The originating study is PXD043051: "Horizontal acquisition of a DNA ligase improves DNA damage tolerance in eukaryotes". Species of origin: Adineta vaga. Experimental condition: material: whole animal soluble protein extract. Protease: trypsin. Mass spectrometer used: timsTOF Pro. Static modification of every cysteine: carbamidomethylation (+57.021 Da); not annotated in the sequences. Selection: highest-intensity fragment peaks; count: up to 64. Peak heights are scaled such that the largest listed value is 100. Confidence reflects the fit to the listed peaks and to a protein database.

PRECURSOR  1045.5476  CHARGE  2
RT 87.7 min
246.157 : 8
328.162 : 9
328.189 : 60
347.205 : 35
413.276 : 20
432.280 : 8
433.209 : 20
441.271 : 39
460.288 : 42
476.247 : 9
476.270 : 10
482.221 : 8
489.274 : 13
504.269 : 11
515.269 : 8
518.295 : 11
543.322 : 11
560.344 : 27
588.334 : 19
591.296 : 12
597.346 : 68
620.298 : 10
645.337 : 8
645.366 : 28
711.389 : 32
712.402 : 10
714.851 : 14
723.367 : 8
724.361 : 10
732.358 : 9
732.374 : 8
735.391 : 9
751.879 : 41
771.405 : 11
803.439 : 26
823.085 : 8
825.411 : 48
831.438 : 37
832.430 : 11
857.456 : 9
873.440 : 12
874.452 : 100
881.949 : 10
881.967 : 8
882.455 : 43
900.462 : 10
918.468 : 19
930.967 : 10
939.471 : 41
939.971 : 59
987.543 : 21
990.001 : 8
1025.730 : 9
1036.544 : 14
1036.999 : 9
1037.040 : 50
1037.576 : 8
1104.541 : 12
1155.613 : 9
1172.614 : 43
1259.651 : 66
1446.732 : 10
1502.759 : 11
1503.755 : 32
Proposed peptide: LVDLFGWSQGIYNHITAR
How sure: confident
Explained intensity: 74%; Bond coverage: 14 of 17; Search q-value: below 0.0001; Neutral mass: 2089.081 Da; Order not shown by the fragments: L1-V2, Q9-G10, A17-R18
Ions assigned: y7 (874.45); y5 (597.35); y11 (1259.65); b3 (328.19); y16^2+ isotope (939.97); p-NH3^2+ (1037.04); y14^2+ (825.41); y10 (1172.61); y4 (460.29); y13^2+ (751.88); y16^2+ (939.47); b4 (441.27); b7 (831.44); y3 (347.21); y6 (711.39); b6 (645.37); a5 (560.34); a7 (803.44); y8 (987.54); a4 (413.28); internal DLFG (433.21); b8 (918.47); b5 (588.33); y12-NH3^2+ (714.85); p-H2O^2+ (1036.54); y15-NH3^2+ (873.44); y13 (1502.76); y16-NH3^2+ (930.97); b8-H2O (900.46); y15^2+ (881.95); y2 (246.16); y12^2+ (723.37)